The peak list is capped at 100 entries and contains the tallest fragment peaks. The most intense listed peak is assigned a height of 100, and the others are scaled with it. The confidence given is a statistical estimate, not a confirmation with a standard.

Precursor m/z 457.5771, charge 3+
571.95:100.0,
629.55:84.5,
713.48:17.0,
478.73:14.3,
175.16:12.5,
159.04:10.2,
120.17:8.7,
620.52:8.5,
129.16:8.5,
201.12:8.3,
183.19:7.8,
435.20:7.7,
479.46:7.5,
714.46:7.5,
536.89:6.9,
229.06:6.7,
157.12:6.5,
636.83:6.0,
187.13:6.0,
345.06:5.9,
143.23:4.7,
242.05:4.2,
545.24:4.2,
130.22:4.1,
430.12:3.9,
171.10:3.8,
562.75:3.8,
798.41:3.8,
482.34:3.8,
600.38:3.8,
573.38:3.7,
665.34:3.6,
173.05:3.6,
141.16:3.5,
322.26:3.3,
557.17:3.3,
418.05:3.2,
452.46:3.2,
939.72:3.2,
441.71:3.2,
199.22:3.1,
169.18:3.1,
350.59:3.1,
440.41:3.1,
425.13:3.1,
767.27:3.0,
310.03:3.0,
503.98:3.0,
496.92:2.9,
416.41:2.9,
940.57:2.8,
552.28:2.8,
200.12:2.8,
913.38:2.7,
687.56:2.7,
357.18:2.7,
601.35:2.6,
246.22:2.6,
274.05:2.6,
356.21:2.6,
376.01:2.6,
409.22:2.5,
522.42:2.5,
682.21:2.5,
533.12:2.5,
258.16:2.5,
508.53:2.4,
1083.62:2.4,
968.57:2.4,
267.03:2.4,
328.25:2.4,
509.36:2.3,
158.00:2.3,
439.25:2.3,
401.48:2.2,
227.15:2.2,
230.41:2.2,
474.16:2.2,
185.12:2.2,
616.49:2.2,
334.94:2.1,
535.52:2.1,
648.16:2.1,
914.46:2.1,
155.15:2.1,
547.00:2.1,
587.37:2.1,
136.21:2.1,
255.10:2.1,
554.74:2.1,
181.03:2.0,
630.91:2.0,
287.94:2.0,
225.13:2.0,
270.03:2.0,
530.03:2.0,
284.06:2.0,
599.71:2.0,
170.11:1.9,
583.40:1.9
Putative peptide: IDWSRPAAEVAR, confident, 99%
Calculated mass: 1369.7102 Da; Intensity explained: 48%; Bond coverage: 7 of 11; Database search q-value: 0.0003; Neutral mass: 1369.709 Da; Residues whose order the peaks leave open: S4-R5, P6-A7, A8-V10
Matched peaks: 175.16 is y1 +R, 246.22 is y2 +A, 545.24 is y5 +AEV, 713.48 is y7 +PA, 478.73 is y9 2+ +SR, 571.95 is y10 2+ +W, 629.55 is y11 2+ +D, 620.52 is y11-H2O 2+, 201.12 is a2, 159.04 is Imm-W, 714.46 is y7 13C

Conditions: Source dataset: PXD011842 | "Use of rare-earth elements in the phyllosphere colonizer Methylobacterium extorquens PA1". Sample from Methylorubrum extorquens PA1. Cleaved with trypsin. The spectra come from Orbitrap Fusion, and fragmentation was by HCD. The fragment scans are low resolution (about ±0.5 m/z).